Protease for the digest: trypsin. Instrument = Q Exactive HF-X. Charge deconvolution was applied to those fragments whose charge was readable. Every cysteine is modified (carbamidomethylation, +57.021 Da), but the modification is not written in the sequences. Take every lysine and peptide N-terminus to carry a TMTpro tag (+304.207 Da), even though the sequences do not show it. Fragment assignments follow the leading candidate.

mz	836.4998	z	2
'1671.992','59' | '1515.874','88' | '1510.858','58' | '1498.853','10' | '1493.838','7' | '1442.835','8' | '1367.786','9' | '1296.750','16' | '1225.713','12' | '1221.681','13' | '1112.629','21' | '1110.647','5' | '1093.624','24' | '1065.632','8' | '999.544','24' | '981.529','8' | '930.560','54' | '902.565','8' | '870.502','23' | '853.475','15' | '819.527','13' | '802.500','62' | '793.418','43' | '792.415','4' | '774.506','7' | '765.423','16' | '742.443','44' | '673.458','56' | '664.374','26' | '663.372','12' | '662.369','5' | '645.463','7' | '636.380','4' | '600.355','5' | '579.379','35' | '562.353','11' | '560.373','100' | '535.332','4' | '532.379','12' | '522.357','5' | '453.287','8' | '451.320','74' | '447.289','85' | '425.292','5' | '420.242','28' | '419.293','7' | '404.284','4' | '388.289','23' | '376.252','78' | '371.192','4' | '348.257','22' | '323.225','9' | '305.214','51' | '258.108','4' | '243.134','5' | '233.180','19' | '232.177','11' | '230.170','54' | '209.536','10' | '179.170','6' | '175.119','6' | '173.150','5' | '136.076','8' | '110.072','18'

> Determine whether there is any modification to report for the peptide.
No reportable modification.

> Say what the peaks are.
[(136.076, "Imm-Y"), (243.134, "internal LE"), (258.108, "internal EQ"), (305.214, "intact tag"), (348.257, "a1"), (371.192, "internal LEQ"), (376.252, "b1"), (419.293, "a2"), (447.289, "b2"), (451.320, "y1"), (532.379, "a3"), (560.373, "b3"), (562.353, "y2-NH3"), (579.379, "y2"), (645.463, "a4"), (673.458, "b4"), (742.443, "y3"), (774.506, "a5"), (802.500, "b5"), (853.475, "y4-NH3"), (870.502, "y4"), (902.565, "a6"), (930.560, "b6"), (981.529, "y5-H2O"), (999.544, "y5"), (1065.632, "a7"), (1093.624, "b7"), (1112.629, "y6"), (1221.681, "b8"), (1225.713, "y7"), (1296.750, "y8"), (1671.992, "prec")]

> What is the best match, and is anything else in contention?
AALLEQYQK [99%]

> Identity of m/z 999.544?
Assignment for m/z 999.544: y5, i.e. the last 5 residues (EQYQK), charge 1+.

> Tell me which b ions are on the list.
b1, b2, b3, b4, b5, b6, b7 and b8.